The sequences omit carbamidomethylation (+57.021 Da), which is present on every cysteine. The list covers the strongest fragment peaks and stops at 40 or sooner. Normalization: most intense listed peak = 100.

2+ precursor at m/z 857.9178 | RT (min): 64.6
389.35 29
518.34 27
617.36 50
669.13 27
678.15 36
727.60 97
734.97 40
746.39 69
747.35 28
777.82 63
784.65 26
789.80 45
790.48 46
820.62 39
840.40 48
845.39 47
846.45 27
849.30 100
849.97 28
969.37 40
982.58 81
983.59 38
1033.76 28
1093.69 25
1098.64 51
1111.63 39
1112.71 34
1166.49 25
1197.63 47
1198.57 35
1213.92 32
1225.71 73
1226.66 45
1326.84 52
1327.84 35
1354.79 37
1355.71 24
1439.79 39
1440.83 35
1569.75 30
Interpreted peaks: {"p-H2O 2+": 849.30, "y12 2+": 727.60, "y8": 982.58, "y10": 1225.71, "y6": 746.39, "b11": 1326.84, "b9": 1098.64, "y5": 617.36, "y7": 845.39, "b10": 1197.63, "y10 iso1": 1226.66, "b8": 969.37, "y9": 1111.63, "b12": 1439.79, "y8 iso1": 983.59, "y11": 1354.79, "y11 2+": 678.15, "b12 iso1": 1440.83, "b11 iso1": 1327.84, "b10 iso1": 1198.57, "y9 iso1": 1112.71, "y3": 389.35, "y6 iso1": 747.35, "y11-H2O 2+": 669.13, "y7 iso1": 846.45, "y4": 518.34, "y13 2+": 784.65, "y9-H2O": 1093.69, "y11 iso1": 1355.71}
Best hit: FNVENEHVEVEIEK, 99%
Modified residues: none; Theoretical neutral mass: 1713.8210 Da; Precursor error: +0.0 ppm; Backbone bonds with an ion: 12 of 13; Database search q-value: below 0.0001; Neutral mass: 1713.821 Da; Residues whose order the peaks leave open: E13-K14

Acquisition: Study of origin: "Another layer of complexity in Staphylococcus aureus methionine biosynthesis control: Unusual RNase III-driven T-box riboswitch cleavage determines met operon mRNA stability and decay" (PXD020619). This sample is of Staphylococcus aureus subsp. aureus str. Newman origin. The sample: strain: Newman; material: cells; medium: chemically defined medium without methionine; treatment: methionine addition after methionine deprivation; dose: 10 mM methionine; time: 240 min after methionine addition; method: Orbitrap Elite, label-free. The peptides come from proteins digested with trypsin. Precursor fragmentation: CID. MS2 resolution: low (0.5 m/z tolerance).